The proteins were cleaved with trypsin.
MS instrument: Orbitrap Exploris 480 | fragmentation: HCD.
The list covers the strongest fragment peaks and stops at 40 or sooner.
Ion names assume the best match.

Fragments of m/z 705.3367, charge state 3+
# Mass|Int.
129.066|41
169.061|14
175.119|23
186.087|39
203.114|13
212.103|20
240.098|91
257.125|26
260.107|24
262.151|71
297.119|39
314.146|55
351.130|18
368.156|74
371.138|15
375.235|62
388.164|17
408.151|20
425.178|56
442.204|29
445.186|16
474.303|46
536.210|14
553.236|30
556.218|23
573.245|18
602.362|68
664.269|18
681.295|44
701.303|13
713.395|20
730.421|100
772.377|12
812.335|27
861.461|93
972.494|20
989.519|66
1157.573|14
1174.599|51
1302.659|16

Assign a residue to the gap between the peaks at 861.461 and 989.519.
Difference 128.058, in line with glutamine (Q) (residue mass 128.059).

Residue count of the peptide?
18 residues long.

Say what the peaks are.
m/z 175.12: y1+ +R
m/z 262.15: y2+ +S
m/z 375.24: y3+ +I
m/z 474.30: y4+ +V
m/z 602.36: y5+ +Q
m/z 730.42: y6+ +Q
m/z 861.46: y7+ +M
m/z 989.52: y8+ +Q
m/z 1174.60: y10+ +GQ
m/z 1302.66: y11+ +Q
m/z 240.10: b2+ +[Gln->pyro-Glu]-QQ
m/z 368.16: b3+ +Q
m/z 425.18: b4+ +G
m/z 553.24: b5+ +Q
m/z 681.30: b6+ +Q
m/z 812.34: b7+ +M
m/z 713.40: y6-NH3+
m/z 972.49: y8-NH3+
m/z 1157.57: y10-NH3+
m/z 772.38: y13-H2O++
m/z 351.13: b3-NH3+
m/z 408.15: b4-NH3+
m/z 536.21: b5-NH3+
m/z 664.27: b6-NH3+
m/z 212.10: a2+
m/z 186.09: internal QG
m/z 257.13: internal QQ
m/z 260.11: internal QM
m/z 314.15: internal QQG
m/z 388.16: internal QQM
m/z 442.20: internal QQGQ
m/z 445.19: internal GQQM

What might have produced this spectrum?
[Gln->pyro-Glu]-QQQGQQMQGQQMQQVISR
Confidence in the match: 0.99
Other contenders: none

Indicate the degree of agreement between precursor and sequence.
The error is +4.2 ppm, given a calculated m/z of 705.3337.

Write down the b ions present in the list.
b2, b3, b4, b5, b6 and b7.

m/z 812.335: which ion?
m/z 812.335: b7+, the first 7 residues (QQQGQQM), charge 1+.